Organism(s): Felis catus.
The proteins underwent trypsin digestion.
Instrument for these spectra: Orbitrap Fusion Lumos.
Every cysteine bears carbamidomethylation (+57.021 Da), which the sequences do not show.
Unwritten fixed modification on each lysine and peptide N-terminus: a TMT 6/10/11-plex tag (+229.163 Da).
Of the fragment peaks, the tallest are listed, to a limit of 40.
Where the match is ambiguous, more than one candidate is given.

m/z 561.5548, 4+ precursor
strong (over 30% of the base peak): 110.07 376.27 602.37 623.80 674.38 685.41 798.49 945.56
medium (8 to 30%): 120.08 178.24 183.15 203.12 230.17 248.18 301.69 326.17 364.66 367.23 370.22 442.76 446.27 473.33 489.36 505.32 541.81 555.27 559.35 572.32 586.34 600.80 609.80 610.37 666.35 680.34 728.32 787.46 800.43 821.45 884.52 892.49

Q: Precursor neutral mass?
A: 2242.190 Da, the result of (m/z minus 1.00728) times 4.

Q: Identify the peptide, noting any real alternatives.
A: LNEVDHN(+0.98)GHLPLDLALSR
Conf.: fairly high

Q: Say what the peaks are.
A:
immonium H: 110.07
intact tag: 230.17
int. PLD: 326.17
y8++: 442.76
y4: 446.27
b8++: 555.27
y5: 559.35
b3: 586.34
b9++: 623.80
y6: 674.38
b10++: 680.34
b4: 685.41
y7: 787.46
b5: 800.43
y8: 884.52

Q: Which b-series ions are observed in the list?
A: b3, b4, b5, b8, b9 and b10.